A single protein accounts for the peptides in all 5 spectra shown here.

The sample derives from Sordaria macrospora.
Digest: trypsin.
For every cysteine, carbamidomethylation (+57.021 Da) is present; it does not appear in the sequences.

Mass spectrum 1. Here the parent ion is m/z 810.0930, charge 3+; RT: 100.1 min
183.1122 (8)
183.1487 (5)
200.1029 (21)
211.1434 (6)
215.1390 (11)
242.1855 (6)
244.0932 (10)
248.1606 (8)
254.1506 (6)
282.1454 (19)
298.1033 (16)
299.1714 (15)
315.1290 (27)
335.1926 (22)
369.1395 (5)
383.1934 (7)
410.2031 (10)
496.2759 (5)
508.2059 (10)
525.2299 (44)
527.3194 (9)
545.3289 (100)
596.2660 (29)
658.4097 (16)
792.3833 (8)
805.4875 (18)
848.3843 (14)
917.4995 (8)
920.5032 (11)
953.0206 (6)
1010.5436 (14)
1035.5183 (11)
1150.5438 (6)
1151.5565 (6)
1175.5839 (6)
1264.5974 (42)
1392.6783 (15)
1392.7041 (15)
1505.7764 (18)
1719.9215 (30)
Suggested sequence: [-17.0265]-QVAQDAITLLKNDDDFLPLSTK, 99%
Annotation:
* 183.1122 = a2
* 183.1487 = LP-CO internal
* 200.1029 = AQ internal
* 211.1434 = LP internal
* 215.1390 = IT internal
* 242.1855 = LK internal
* 244.0932 = QD internal
* 248.1606 = y2
* 254.1506 = a3
* 282.1454 = b3
* 299.1714 = VAQ internal
* 315.1290 = AQD internal
* 335.1926 = y3
* 410.2031 = b4
* 508.2059 = b5-NH3
* 525.2299 = b5
* 527.3194 = y5-H2O
* 545.3289 = y5
* 596.2660 = b6
* 658.4097 = y6
* 792.3833 = b8-H2O
* 805.4875 = y7
* 920.5032 = y8
* 1035.5183 = y9
* 1150.5438 = y10
* 1151.5565 = y10 M+1
* 1264.5974 = y11
* 1392.7041 = y12
* 1505.7764 = y13
* 1719.9215 = y15

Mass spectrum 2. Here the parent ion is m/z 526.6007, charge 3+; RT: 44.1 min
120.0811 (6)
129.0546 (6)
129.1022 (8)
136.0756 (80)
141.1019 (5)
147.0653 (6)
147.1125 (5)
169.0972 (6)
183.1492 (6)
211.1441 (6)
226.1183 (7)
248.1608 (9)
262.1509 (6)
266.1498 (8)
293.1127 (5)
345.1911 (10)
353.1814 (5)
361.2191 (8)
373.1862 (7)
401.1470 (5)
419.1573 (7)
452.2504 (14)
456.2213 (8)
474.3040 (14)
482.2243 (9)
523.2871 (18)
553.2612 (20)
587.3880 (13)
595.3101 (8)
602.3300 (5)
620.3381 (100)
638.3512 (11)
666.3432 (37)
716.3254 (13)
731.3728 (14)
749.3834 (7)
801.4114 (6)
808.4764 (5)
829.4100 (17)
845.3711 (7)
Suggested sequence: IPPASEAYEPAGFTK, 99%
Annotation:
* 120.0811 = Imm-F
* 129.1022 = y1-H2O
* 136.0756 = Imm-Y
* 141.1019 = PA-CO internal
* 147.1125 = y1
* 169.0972 = PA internal
* 183.1492 = a2
* 211.1441 = b2
* 226.1183 = PAG internal
* 248.1608 = y2
* 262.1509 = y5(2+)
* 266.1498 = PPA internal
* 293.1127 = YE internal
* 353.1814 = PPAS internal
* 361.2191 = b4-H2O
* 373.1862 = PAGF internal
* 452.2504 = y4
* 482.2243 = PPASE internal
* 523.2871 = y5
* 553.2612 = PPASEA internal
* 595.3101 = b6
* 602.3300 = y6-H2O
* 620.3381 = y6
* 638.3512 = a7
* 666.3432 = b7
* 731.3728 = y7-H2O
* 749.3834 = y7
* 801.4114 = a8
* 829.4100 = b8

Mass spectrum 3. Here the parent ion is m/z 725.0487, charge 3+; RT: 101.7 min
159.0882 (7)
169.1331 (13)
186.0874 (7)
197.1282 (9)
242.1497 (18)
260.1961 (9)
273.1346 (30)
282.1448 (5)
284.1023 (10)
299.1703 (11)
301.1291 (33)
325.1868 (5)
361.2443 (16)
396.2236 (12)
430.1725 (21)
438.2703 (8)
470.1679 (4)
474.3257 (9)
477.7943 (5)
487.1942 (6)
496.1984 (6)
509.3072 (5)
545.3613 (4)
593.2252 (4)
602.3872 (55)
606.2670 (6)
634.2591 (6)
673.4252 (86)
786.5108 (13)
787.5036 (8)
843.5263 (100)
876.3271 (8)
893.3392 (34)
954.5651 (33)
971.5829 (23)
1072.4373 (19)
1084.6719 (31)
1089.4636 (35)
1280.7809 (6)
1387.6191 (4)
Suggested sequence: NWEGFGSDPVLQGIAGALTIK, 99%
Annotation:
* 169.1331 = PV-CO internal
* 186.0874 = QG internal
* 197.1282 = PV internal
* 242.1497 = LQ internal
* 260.1961 = y2
* 273.1346 = a2
* 284.1023 = b2-NH3
* 299.1703 = LQG internal
* 301.1291 = b2
* 361.2443 = y3
* 430.1725 = b3
* 438.2703 = PVLQ internal
* 470.1679 = b4-NH3
* 474.3257 = y4
* 487.1942 = b4
* 545.3613 = y5
* 602.3872 = y6
* 606.2670 = a5
* 634.2591 = b5
* 673.4252 = y7
* 786.5108 = y8
* 843.5263 = y9
* 876.3271 = b8-NH3
* 893.3392 = b8
* 954.5651 = y10-NH3
* 971.5829 = y10
* 1072.4373 = b10-NH3
* 1084.6719 = y11
* 1089.4636 = b10
* 1280.7809 = y13
* 1387.6191 = b13

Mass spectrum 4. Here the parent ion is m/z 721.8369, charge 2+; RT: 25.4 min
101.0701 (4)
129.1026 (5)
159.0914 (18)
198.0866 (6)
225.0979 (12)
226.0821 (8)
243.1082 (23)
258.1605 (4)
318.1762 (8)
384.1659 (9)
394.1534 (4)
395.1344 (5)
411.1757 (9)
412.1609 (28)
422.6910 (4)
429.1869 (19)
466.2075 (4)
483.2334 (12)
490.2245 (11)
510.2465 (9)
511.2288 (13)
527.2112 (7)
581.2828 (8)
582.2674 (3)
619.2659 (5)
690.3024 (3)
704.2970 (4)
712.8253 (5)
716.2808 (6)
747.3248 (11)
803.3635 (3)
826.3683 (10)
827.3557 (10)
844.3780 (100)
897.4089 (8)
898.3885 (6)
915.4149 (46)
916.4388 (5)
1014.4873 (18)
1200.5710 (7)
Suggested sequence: QNWVAPGAEGDNGK, 99%
Annotation:
* 101.0701 = a1
* 129.1026 = y1-H2O
* 159.0914 = Imm-W
* 225.0979 = b2-H2O
* 226.0821 = b2-NH3
* 243.1082 = b2
* 318.1762 = y3
* 411.1757 = b3-H2O
* 412.1609 = b3-NH3
* 422.6910 = y9(2+)
* 429.1869 = b3
* 490.2245 = y5
* 510.2465 = b4-H2O
* 511.2288 = b4-NH3
* 527.2112 = PGAEGD internal
* 581.2828 = b5-H2O
* 582.2674 = b5-NH3
* 619.2659 = y6
* 690.3024 = y7
* 712.8253 = precursor-H2O(2+)
* 747.3248 = y8
* 826.3683 = y9-H2O
* 827.3557 = y9-NH3
* 844.3780 = y9
* 897.4089 = y10-H2O
* 898.3885 = y10-NH3
* 915.4149 = y10
* 1014.4873 = y11
* 1200.5710 = y12

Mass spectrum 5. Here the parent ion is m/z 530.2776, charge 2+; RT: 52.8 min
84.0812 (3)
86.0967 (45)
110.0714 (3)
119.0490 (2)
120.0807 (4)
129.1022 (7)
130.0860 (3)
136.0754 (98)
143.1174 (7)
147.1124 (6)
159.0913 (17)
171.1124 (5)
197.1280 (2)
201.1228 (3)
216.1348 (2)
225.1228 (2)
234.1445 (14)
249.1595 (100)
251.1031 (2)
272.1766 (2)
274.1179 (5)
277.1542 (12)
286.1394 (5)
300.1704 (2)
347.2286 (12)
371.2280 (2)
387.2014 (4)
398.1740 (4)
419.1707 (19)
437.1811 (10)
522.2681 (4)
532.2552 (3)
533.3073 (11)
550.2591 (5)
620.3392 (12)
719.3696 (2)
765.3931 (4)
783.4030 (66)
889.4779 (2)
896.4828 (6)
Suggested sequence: YIYSWLSK, 99%
Annotation:
* 84.0812 = Imm-K-NH3
* 86.0967 = Imm-L/I
* 129.1022 = y1-H2O
* 130.0860 = y1-NH3
* 136.0754 = Imm-Y
* 147.1124 = y1
* 159.0913 = Imm-W
* 201.1228 = LS internal
* 216.1348 = y2-H2O
* 234.1445 = y2
* 249.1595 = a2
* 251.1031 = YS internal
* 272.1766 = WL-CO internal
* 274.1179 = SW internal
* 277.1542 = b2
* 300.1704 = WL internal
* 347.2286 = y3
* 387.2014 = SWL internal
* 419.1707 = YSW-H2O internal
* 437.1811 = YSW internal
* 533.3073 = y4
* 620.3392 = y5
* 765.3931 = y6-H2O
* 783.4030 = y6
* 896.4828 = y7

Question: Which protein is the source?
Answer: beta-glucosidase (SMACR_03085, A0A8S8ZG12).

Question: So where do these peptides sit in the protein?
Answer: NWEGFGSDPVLQGIAGALTIK (166-186), QVAQDAITLLKNDDDFLPLSTK (398-419), IPPASEAYEPAGFTK (693-707), YIYSWLSK (711-718), QNWVAPGAEGDNGK (841-854).

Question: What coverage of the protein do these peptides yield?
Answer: Residue count: 80 covered of 888 total (9%).